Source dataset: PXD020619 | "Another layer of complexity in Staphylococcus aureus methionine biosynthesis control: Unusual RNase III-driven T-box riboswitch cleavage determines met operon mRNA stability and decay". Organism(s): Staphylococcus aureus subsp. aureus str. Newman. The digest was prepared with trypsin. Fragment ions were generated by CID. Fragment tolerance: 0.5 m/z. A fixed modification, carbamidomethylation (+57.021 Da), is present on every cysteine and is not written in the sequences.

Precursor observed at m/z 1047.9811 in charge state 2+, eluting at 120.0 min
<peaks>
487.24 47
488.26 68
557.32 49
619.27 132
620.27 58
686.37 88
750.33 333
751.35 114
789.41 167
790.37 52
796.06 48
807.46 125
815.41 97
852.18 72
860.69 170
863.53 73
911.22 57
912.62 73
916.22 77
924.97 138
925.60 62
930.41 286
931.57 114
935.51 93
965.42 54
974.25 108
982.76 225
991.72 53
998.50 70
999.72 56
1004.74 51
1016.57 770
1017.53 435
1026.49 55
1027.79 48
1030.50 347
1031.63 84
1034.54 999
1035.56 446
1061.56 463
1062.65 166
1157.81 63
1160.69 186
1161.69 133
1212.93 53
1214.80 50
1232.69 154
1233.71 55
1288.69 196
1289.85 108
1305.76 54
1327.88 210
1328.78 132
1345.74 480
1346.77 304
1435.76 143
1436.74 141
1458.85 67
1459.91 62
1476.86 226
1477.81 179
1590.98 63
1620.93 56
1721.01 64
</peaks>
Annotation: 487.24 = y4-H2O; 488.26 = y4-NH3; 619.27 = y5; 620.27 = y5 13C; 750.33 = y6; 751.35 = y6 13C; 789.41 = b7-H2O; 796.06 = b14²⁺; 807.46 = b7; 860.69 = b15²⁺; 863.53 = y7; 924.97 = b16²⁺; 935.51 = b8; 1016.57 = b9-H2O; 1017.53 = b9-H2O 13C; 1034.54 = b9; 1035.56 = b9 13C; 1061.56 = y9; 1062.65 = y9 13C; 1160.69 = y10; 1161.69 = y10 13C; 1232.69 = b11; 1233.71 = b11 13C; 1288.69 = y11; 1289.85 = y11 13C; 1345.74 = b12; 1346.77 = b12 13C; 1435.76 = y12; 1436.74 = y12 13C; 1458.85 = b13-H2O; 1459.91 = b13-H2O 13C; 1476.86 = b13; 1477.81 = b13 13C; 1590.98 = b14; 1620.93 = y14
Shortlist: {"ETEDGQFKVPTIMNEEDL": 0.99}
Calculated monoisotopic mass: 2093.9463 Da | Precursor error: +0.6 ppm | Explained intensity: 73% | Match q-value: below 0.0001 | Organism: Staphylococcus aureus | Order not fixed by the main ion series: E1-D4, G5-Q6, P10-T11, D17-L18